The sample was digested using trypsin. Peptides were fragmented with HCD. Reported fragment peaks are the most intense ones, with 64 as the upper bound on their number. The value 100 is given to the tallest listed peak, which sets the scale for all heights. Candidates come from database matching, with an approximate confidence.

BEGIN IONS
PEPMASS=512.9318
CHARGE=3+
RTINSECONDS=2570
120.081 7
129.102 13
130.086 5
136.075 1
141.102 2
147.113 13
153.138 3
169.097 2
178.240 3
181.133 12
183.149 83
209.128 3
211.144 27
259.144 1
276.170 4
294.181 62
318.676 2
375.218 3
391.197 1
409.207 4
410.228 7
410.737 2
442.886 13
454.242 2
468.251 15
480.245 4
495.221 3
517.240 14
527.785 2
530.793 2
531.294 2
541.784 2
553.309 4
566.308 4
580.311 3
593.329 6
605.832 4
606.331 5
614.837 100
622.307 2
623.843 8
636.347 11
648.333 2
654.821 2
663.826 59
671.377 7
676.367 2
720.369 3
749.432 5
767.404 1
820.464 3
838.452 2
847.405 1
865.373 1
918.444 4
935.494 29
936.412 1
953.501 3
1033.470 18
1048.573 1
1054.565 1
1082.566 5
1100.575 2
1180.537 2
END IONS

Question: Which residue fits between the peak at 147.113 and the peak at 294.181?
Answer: The spacing of 147.068 matches phenylalanine (F), whose residue mass is 147.068.

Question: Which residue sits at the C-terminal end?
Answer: Lysine [K].

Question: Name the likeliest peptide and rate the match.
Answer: PLPAERVT[Phospho]LADFK, secure, 99%

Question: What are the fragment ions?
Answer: 120.081 [immonium F], 129.102 [y1-H2O], 130.086 [y1-NH3], 141.102 [internal-PA-CO], 147.113 [y1], 169.097 [internal-PA], 183.149 [a2], 211.144 [b2], 276.170 [y2-H2O], 294.181 [y2], 391.197 [y3-H2O], 409.207 [y3], 442.886 [y11+++], 454.242 [internal-PAER], 480.245 [y4], 530.793 [y9-H3PO4++], 531.294 [y9-H3PO4++ isotope], 553.309 [internal-PAERV], 566.308 [y10-H3PO4++], 593.329 [y5], 614.837 [y11-H3PO4++], 622.307 [b11++], 654.821 [y11-H2O++], 663.826 [y11++], 671.377 [y12-H3PO4++], 676.367 [y6-H3PO4], 720.369 [y12++]